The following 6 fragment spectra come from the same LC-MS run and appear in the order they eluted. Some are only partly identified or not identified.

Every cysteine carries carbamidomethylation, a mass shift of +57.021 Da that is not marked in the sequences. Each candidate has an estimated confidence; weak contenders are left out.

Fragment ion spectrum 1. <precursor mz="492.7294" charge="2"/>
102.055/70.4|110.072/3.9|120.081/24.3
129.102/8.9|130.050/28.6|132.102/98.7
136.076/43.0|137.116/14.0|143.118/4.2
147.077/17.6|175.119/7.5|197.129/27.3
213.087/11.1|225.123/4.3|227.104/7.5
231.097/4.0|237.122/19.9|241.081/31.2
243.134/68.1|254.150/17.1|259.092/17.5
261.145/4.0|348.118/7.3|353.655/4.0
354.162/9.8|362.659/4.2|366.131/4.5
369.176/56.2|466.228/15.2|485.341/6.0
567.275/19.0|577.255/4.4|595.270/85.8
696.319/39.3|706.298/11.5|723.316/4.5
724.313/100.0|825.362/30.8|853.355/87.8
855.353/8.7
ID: MEEPQ(+0.98)PPR - 0.35; alternatively MEEPQPPR as its M+1 isotope - 0.10
The 1 Da shift has two readings: isotope or deamidation.
Precursor neutral mass: 983.444 Da
Assigned peaks for the first candidate: y1+ (175.119) | immonium E (102.055)

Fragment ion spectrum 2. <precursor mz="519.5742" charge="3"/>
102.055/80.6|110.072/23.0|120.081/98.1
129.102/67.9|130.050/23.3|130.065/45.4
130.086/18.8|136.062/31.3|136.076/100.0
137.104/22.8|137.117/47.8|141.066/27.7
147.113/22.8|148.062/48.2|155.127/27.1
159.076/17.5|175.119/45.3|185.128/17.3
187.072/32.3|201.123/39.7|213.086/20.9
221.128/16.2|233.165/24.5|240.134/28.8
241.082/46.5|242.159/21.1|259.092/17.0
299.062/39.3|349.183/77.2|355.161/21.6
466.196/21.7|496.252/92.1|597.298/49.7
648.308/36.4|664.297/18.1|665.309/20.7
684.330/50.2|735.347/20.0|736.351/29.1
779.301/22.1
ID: EKDIQ(+0.98)EESTFSSR - 0.85
Taxon: Homo sapiens; Precursor neutral mass: 1555.701 Da
Assigned peaks: y1+ (175.119) | y3+ (349.183) | y4+ (496.252) | y5+ (597.298) | y6+ (684.330) | b2-H2O+ (240.134) | b3-H2O+ (355.161) | a1+ (102.055) | immonium F (120.081)

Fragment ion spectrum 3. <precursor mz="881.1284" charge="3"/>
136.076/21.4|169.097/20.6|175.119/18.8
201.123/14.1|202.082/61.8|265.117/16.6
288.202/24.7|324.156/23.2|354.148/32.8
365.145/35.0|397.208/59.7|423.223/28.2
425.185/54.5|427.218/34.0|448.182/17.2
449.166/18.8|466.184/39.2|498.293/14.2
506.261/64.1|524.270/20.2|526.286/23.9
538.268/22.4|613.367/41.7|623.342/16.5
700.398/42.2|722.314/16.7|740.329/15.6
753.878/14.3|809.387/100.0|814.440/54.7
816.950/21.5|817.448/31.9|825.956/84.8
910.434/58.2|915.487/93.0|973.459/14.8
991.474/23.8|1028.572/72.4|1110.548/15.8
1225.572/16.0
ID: SNYTPITN(+0.98)VPPEVTVLTNSPVELR - 0.90
Taxon: Homo sapiens; Precursor neutral mass: 2640.363 Da
Assigned peaks: y1+ (175.119) | y2+ (288.202) | y5+ (613.367) | y6+ (700.398) | y7+ (814.440) | y8+ (915.487) | y9+ (1028.572) | y15++ (825.956) | b2+ (202.082) | b3+ (365.145) | b9+ (991.474) | y15-H2O++ (816.950) | y15-NH3++ (817.448) | b4-H2O+ (448.182) | b4-NH3+ (449.166) | b9-H2O+ (973.459) | int VT (201.123) | int YT (265.117) | int PPE (324.156) | int VPPE (423.223) | int PITN(+0.98) (427.218) | int PPEVT (524.270) | int PITN(+0.98)V (526.286) | int PITN(+0.98)VP (623.342) | immonium Y (136.076)

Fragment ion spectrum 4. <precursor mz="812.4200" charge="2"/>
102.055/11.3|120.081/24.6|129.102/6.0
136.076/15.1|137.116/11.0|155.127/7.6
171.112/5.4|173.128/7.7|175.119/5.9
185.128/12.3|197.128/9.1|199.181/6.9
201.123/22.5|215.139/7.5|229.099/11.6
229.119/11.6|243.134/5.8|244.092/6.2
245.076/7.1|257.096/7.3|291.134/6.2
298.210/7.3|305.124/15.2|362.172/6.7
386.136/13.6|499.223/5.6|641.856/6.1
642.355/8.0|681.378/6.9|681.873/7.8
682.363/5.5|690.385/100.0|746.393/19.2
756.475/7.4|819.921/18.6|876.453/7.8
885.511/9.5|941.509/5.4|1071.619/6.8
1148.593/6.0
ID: DQ(+0.98)PPNSVEGLLNALR - 0.85
Taxon: Homo sapiens; Precursor neutral mass: 1622.825 Da
Assigned peaks: y1+ (175.119) | y7+ (756.475) | y8+ (885.511) | y10+ (1071.619) | y12++ (641.856) | y13++ (690.385) | b2+ (245.076) | y13-H2O++ (681.378) | y13-NH3++ (681.873) | y14-NH3++ (746.393) | immonium E (102.055) | y12++ isotope (642.355)

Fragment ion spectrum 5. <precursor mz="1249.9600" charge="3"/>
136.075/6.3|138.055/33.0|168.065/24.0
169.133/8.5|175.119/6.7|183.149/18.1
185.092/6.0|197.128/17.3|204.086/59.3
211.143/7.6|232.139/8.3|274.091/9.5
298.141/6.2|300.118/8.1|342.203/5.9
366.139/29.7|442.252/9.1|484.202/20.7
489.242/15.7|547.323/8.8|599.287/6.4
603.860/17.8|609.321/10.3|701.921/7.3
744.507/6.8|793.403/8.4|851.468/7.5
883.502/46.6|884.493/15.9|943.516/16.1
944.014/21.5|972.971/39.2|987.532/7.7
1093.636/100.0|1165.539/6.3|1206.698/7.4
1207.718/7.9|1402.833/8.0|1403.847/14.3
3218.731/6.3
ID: VSEPGTSSQQSDEILSESPSPSDPVLPLPALIQEGR as its M+1 isotope - 0.90
Taxon: Homo sapiens; Precursor neutral mass: 3746.858 Da (M+1 peak)
Assigned peaks: y1+ (175.119) | y2+ (232.139) | y4+ (489.242) | y8+ (883.502) | y8++ (442.252) | y10+ (1093.636) | y10++ (547.323) | y11+ (1206.698) | y11++ (603.860) | y13+ (1402.833) | y13++ (701.921) | y16++ (851.468) | y18++ (943.516) | b3-H2O+ (298.141) | int PSD (300.118) | int PSPSD (484.202) | int PSDPVL (609.321) | y18++ isotope (944.014) | y13+ isotope (1403.847)

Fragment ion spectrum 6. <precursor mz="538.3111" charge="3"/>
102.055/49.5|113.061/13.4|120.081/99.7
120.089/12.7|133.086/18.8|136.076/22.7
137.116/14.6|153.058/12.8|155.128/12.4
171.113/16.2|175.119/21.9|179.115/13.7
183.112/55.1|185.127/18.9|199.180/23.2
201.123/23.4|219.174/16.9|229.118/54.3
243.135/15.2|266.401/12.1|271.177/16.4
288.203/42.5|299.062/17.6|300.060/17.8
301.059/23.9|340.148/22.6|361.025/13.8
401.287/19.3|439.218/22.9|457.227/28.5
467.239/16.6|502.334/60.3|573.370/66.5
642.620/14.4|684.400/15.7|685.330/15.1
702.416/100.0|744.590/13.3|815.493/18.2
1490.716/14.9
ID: EVEVVEIIQ(+0.98)ATIIR - 0.99
Taxon: Homo sapiens; Precursor neutral mass: 1611.911 Da
Assigned peaks: y1+ (175.119) | y2+ (288.203) | y3+ (401.287) | y4+ (502.334) | y5+ (573.370) | y6+ (702.416) | y7+ (815.493) | b2+ (229.118) | b4+ (457.227) | b6+ (685.330) | y2-NH3+ (271.177) | y6-H2O+ (684.400) | b3-H2O+ (340.148) | b4-H2O+ (439.218) | a1+ (102.055) | a2+ (201.123) | int EI (243.135)

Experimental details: The sample comes from Homo sapiens. Conditions of this sample: material: formalin-fixed paraffin-embedded tumor tissue; clinical group: diffuse large B-cell lymphoma; mixed: patient tumor and super-SILAC cell line standard; extract: tryptic peptides, strong anion exchange fractionation. Digest: trypsin. Fragmentation used: HCD.